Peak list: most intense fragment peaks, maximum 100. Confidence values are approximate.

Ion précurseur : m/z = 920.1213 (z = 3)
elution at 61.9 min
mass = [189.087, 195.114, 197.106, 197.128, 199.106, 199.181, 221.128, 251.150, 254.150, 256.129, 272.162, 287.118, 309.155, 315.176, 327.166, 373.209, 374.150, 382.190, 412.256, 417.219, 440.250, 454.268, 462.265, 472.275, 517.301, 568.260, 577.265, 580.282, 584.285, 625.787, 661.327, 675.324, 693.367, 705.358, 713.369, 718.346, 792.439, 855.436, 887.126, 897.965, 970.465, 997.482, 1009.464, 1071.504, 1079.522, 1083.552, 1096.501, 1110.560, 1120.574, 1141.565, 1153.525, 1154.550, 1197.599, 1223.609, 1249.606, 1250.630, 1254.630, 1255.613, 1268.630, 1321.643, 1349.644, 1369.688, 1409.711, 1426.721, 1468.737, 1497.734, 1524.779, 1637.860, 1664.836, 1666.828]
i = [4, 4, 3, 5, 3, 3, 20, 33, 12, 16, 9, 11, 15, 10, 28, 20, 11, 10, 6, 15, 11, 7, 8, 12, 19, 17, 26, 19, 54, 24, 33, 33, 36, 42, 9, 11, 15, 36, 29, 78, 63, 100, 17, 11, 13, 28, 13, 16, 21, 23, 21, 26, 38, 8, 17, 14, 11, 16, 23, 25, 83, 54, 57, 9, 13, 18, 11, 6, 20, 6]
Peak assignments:
197.128  int(PV)
251.150  b2
254.150  int(GPV)
256.129  int(PGT)
272.162  int(GTL)
287.118  y2
327.166  int(PGTA)
374.150  y3
382.190  b3
440.250  int(PGTAI)
568.260  b10-18^2+
577.265  b10^2+
584.285  y5
625.787  b11^2+
675.324  b12^2+
705.358  y14^2+
718.346  b6
855.436  y8
970.465  y9
1009.464  b8
1079.522  b21-17^2+
1083.552  y10
1096.501  b9
1153.525  b10
1321.643  a12
1349.644  b12
1409.711  y14
Putative IDs:
* LHMAQHYQSGPVPGTAIN(+0.98)GTLPLSHM, 99%
Modifications: deamidation on N18
Calculated monoisotopic mass: 2757.3367 Da
Bonds covered: 14 of 25
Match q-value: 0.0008
Species: Mus musculus
Order taken from the database: L1-H2, A4-H6, Y7-Q8, P13-A16, G19-L21, P22-L23, H25-M26

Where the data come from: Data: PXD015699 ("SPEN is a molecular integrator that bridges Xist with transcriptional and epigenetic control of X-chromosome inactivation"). The material is from Mus musculus. Sample details: material: nuclear extract; extract: GFP-trap immunoprecipitate. Protease for the digest: trypsin. How were the spectra acquired? On Q Exactive HF-X, using HCD.